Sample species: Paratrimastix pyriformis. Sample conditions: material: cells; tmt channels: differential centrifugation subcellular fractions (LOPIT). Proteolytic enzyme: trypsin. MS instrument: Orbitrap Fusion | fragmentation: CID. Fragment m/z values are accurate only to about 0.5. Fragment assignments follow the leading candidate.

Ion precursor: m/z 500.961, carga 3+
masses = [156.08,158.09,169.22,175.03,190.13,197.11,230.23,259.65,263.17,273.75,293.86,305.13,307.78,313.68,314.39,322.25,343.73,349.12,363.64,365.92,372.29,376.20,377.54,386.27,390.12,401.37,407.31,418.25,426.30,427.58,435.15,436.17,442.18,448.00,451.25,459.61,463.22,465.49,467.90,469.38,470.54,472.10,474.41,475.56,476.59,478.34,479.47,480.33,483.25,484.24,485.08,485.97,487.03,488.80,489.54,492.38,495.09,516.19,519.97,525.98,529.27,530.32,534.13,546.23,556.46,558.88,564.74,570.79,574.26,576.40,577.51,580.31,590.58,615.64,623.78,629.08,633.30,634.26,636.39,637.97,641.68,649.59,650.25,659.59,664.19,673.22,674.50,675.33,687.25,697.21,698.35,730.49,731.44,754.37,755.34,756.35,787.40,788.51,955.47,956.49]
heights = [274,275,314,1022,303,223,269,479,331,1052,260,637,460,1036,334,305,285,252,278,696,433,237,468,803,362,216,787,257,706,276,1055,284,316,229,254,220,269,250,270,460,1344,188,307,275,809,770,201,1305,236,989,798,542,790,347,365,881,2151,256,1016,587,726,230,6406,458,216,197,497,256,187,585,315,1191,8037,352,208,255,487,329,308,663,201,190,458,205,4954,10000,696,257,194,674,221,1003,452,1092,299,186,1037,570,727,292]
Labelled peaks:
* 590.58 = b(9)++
* 534.13 = y(4) or b(8)++
* 664.19 = b(10)++
* 495.09 = p-H2O+++
* 435.15 = y(3)
* 273.75 = b(2)++
* 787.40 = y(7)
* 175.03 = y(1)
* 730.49 = y(6)
* 484.24 = b(7)++
* 386.27 = b(5)++
* 955.47 = y(9)
* 788.51 = y(7) M+1
* 633.30 = y(5)
* 546.23 = b(2)
* 731.44 = y(6) M+1
* 390.12 = b(1)
* 956.49 = y(9) M+1
* 436.17 = y(3) M+1
Suggested sequence: [TMT6plex]-C[Carbamidomethyl]RPAGPVVLFR
ID confidence: 99%
Not ruled out: none found
Modifications: a TMT 6/10/11-plex tag on the N-terminus and carbamidomethylation on C1
Molecular formula: C65[13C]4H114N19[15N]O15S
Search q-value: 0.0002
Taxon: Paratrimastix pyriformis
Measured neutral mass: 1499.861 Da
Order taken from the database: P3-A4